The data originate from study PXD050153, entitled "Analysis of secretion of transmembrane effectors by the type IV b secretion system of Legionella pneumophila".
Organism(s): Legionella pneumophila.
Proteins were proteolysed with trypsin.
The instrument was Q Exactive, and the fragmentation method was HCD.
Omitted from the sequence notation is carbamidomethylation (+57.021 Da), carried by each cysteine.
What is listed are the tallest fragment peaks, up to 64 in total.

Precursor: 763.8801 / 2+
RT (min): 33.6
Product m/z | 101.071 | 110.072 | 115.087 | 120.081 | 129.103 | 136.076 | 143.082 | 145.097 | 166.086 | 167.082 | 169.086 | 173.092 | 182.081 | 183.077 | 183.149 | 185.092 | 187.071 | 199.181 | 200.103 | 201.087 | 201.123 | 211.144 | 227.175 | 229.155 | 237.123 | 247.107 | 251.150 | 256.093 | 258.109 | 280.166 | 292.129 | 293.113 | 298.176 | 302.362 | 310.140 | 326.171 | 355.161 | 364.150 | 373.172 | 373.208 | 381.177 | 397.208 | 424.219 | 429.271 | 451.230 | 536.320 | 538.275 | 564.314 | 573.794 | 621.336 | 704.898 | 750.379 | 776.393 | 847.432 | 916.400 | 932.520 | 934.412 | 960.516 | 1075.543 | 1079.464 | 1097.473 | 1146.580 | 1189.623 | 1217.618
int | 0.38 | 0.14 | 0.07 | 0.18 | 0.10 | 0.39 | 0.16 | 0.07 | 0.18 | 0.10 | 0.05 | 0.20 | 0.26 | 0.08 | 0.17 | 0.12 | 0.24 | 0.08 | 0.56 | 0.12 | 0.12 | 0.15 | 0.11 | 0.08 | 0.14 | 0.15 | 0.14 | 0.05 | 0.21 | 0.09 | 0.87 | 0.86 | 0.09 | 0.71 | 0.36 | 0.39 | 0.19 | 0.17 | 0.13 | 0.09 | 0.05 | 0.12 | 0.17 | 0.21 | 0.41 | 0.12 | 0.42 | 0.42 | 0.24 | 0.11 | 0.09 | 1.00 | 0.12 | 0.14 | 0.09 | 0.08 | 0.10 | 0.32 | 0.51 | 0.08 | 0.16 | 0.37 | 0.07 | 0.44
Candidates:
1. AEIHIGEPIDAAQY: confident
Modifications: none | Monoisotopic mass: 1525.7413 Da | Mass error: +2.9 ppm | Specificity: one end was not made by the enzyme | Stretches of unproven order: A1-E2, I3-H4
Peak labels:
| m/z | ion |
|---|---|
| 182.081 | y1+ |
| 310.140 | y2+ |
| 381.177 | y3+ |
| 201.087 | b2+ |
| 451.230 | b4+ |
| 564.314 | b5+ |
| 621.336 | b6+ |
| 750.379 | b7+ |
| 847.432 | b8+ |
| 424.219 | b8++ |
| 960.516 | b9+ |
| 1075.543 | b10+ |
| 538.275 | b10++ |
| 1146.580 | b11+ |
| 573.794 | b11++ |
| 1217.618 | b12+ |
| 292.129 | y2-H2O+ |
| 293.113 | y2-NH3+ |
| 364.150 | y3-NH3+ |
| 183.077 | b2-H2O+ |
| 173.092 | a2+ |
| 536.320 | a5+ |
| 932.520 | a9+ |
| 1189.623 | a12+ |
| 115.087 | int(AA-CO) |
| 143.082 | int(AA) |
| 183.149 | int(PI-CO) |
| 187.071 | int(GE) |
| 200.103 | int(AQ) |
| 211.144 | int(PI) |
| 251.150 | int(IH) |
| 258.109 | int(DAA) |
| 326.171 | int(PID) |
| 397.208 | int(IGEP) |
| 101.071 | immonium Q |
| 110.072 | immonium H |
| 136.076 | immonium Y |